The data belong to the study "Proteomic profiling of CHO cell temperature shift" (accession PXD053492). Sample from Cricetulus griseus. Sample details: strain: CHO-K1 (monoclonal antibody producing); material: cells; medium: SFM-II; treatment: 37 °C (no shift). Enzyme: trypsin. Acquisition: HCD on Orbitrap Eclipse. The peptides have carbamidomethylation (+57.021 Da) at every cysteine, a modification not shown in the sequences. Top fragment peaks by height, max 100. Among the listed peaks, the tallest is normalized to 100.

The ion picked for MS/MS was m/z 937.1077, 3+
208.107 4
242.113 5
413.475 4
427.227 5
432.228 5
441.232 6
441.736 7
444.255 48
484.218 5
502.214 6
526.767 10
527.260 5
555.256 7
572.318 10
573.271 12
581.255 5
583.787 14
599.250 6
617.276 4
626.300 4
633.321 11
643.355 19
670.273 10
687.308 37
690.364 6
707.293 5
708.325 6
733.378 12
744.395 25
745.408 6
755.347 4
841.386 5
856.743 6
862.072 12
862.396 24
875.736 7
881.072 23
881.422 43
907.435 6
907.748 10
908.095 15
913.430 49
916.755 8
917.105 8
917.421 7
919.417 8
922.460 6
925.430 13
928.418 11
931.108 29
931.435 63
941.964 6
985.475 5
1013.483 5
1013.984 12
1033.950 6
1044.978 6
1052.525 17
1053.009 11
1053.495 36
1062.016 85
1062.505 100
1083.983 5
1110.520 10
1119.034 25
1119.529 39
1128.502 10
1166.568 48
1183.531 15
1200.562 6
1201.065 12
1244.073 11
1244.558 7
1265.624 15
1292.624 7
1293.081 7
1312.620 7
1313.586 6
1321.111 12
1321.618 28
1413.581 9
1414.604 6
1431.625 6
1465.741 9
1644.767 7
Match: APGPSYNPGSAESESLVNGNHTAQPATR, almost certain
Monoisotopic mass: 2808.3063 Da | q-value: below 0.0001 | Neutral mass: 2808.301 Da
Peak identities:
* 208.107 = b3-18
* 242.113 = internal GPS
* 427.227 = y4-17
* 432.228 = y8-18(2+)
* 441.232 = y8(2+)
* 444.255 = y4
* 526.767 = y10(2+)
* 555.256 = b6-18
* 572.318 = y5
* 573.271 = b6
* 583.787 = y11(2+)
* 633.321 = y12(2+)
* 643.355 = y6
* 670.273 = b7-17
* 687.308 = b7
* 733.378 = y14(2+)
* 744.395 = y7
* 841.386 = b9
* 862.072 = y25(3+)
* 913.430 = y27(3+)
* 928.418 = b10
* 931.108 = prec-18(3+)
* 931.435 = prec-17(3+)
* 1013.483 = y20(2+)
* 1052.525 = y10
* 1053.009 = y21-18(2+)
* 1053.495 = y21-17(2+)
* 1062.016 = y21(2+)
* 1083.983 = b22(2+)
* 1110.520 = b23-18(2+)
* 1119.034 = y22(2+)
* 1119.529 = b23(2+)
* 1128.502 = b12
* 1166.568 = y11
* 1183.531 = b24(2+)
* 1200.562 = y23(2+)
* 1201.065 = y23(2+) isotope
* 1244.073 = y24(2+)
* 1265.624 = y12
* 1292.624 = y25(2+)
* 1312.620 = y26-17(2+)
* 1321.111 = y26(2+)
* 1321.618 = y26(2+) isotope
* 1413.581 = b15-18
* 1414.604 = b15-17
* 1431.625 = b15
* 1465.741 = y14